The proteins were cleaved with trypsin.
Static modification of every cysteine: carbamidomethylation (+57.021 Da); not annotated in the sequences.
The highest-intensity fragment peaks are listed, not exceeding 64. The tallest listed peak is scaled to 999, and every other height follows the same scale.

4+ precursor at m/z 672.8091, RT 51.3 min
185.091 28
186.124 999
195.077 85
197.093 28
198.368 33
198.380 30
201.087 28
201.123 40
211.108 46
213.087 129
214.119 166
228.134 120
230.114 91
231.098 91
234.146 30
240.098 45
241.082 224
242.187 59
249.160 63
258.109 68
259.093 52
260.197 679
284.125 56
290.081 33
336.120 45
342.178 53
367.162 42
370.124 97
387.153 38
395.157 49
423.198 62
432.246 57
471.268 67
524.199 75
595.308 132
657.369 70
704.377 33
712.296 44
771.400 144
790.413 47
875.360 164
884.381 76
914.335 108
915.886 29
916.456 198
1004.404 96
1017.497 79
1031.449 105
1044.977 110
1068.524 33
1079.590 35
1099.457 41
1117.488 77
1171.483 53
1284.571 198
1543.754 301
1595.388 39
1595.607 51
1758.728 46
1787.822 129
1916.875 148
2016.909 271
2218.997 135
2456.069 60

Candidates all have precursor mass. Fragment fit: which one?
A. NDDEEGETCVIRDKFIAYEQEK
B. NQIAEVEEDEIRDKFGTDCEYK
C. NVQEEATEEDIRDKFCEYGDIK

Choose C, NVQEEATEEDIRDKFCEYGDIK. b and y ions with a match: 0 for A, 0 for B and 11 for C.

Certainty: 99%
Ions assigned: 260.197 (y(2)) | 432.246 (y(4)) | 595.308 (y(5)) | 884.381 (y(7)) | 1031.449 (y(8)) | 1543.754 (y(12)) | 1787.822 (y(14)) | 1916.875 (y(15)) | 1044.977 (y(17)(2+)) | 214.119 (b(2)) | 342.178 (b(3)) | 242.187 (y(2)-H2O) | 197.093 (b(2)-NH3) | 186.124 (a(2)) | 201.087 (int(EA)) | 213.087 (int(TE-H2O)) | 228.134 (int(VQ)) | 230.114 (int(QE-CO)) | 231.098 (int(TE)) | 240.098 (int(QE-H2O)) | 241.082 (int(EE-H2O)) | 258.109 (int(QE)) | 259.093 (int(EE)) | 290.081 (int(CE)) | 336.120 (int(YGD)) | 387.153 (int(QEE))